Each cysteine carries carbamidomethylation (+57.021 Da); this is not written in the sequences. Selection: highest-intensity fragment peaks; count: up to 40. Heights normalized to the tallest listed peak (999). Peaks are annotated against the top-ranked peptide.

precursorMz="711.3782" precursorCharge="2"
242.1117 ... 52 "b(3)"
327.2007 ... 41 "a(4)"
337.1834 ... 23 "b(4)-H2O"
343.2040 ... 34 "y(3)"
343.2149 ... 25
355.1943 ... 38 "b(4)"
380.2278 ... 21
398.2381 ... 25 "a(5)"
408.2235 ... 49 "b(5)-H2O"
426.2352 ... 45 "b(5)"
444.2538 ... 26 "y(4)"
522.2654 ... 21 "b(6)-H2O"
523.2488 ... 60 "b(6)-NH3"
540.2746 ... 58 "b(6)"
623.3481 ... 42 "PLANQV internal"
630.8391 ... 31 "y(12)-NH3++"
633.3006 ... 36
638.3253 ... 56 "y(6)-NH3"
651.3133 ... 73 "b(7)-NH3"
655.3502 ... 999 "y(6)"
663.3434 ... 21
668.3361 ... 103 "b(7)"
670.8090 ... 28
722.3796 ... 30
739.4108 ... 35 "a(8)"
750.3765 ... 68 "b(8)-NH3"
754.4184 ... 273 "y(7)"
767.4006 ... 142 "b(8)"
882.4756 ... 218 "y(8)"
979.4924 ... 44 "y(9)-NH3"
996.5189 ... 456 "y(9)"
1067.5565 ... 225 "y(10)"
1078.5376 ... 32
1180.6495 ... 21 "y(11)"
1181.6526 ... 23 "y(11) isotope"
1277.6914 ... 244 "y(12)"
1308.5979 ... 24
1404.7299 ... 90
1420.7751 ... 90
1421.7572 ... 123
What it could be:
* SGPLANQVPNTPAR (99%)
PTMs: none; Chemical formula: C60H100N20O20; Monoisotopic mass: 1420.7423 Da; Matched intensity: 87%; Backbone bonds with an ion: 9 of 13; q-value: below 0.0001; Neutral mass: 1420.742 Da; Residues whose order the peaks leave open: S1-G2, P9-N10, P12-R14

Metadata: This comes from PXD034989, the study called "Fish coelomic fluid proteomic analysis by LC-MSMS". The digest was prepared with trypsin. Which instrument? timsTOF Pro.